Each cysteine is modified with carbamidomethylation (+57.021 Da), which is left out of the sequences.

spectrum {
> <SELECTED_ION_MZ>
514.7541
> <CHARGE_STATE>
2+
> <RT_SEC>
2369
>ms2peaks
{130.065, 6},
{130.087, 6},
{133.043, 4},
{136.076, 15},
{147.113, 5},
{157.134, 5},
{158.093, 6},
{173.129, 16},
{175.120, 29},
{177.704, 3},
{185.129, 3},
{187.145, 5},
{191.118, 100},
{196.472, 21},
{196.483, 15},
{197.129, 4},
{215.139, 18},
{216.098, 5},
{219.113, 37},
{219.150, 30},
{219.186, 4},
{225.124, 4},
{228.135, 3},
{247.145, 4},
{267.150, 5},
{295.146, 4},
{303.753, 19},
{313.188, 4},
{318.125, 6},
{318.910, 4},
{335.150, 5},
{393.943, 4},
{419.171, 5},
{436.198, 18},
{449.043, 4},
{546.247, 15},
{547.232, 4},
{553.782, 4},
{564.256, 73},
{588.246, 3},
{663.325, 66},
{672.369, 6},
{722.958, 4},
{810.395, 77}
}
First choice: AFFVQTCR - 99%
Mods: only the fixed ones; Molecular formula: C46H69N13O12S; Calculated mass: 1027.4909 Da; Share of listed intensity explained: 72%; Bond coverage: 6 of 7; Neutral mass: 1027.494 Da; Specificity: one end was not made by the enzyme
Ion assignments:
  191.12 a2
  810.40 y6
  564.26 y4
  663.33 y5
  219.11 b2
  219.15 int(FV-CO)
  175.12 y1
  436.20 y3
  546.25 y4-H2O
  318.13 y2-NH3
  158.09 y1-NH3
  267.15 int(FF-CO)
  335.15 y2
  419.17 y3-NH3
  247.15 int(FV)
  547.23 y4-NH3
  295.15 int(FF)
  133.04 imm(C(cam))
  228.14 int(VQ)

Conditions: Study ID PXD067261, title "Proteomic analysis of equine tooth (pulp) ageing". The material is from Equus caballus. Sample details: material: dental pulp of cheek tooth; extract: guanidine hydrochloride extract. Protein cleavage by trypsin. Acquisition instrument: Q Exactive HF.